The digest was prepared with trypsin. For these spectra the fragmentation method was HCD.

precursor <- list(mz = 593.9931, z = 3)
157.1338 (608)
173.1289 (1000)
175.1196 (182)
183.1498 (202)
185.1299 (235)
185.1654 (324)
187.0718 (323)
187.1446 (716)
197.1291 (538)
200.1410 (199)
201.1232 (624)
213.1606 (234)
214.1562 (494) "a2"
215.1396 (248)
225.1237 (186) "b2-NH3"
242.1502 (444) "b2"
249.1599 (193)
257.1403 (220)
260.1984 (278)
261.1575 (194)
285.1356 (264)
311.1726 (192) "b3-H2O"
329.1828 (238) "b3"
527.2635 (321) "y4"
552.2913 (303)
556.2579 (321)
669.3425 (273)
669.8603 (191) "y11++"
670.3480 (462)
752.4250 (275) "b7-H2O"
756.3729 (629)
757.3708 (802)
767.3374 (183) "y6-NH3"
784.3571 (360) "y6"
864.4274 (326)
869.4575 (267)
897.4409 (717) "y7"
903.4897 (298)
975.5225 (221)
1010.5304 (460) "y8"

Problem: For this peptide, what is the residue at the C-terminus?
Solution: Lysine, symbol K.

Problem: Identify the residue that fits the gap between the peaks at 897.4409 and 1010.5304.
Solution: Subtraction gives 113.0895, which matches the residue mass of leucine or isoleucine (L/I) (113.0841).

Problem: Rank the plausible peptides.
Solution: QLSISLQILQEHNEK
Reliability: very strong
Likely co-fragmented peptide: EGMLSIMSYR (2+), giving 175.1196 y1; 187.0718 b2; 556.2579 y4; 669.3425 y5; 756.3729 y6; 869.4575 y7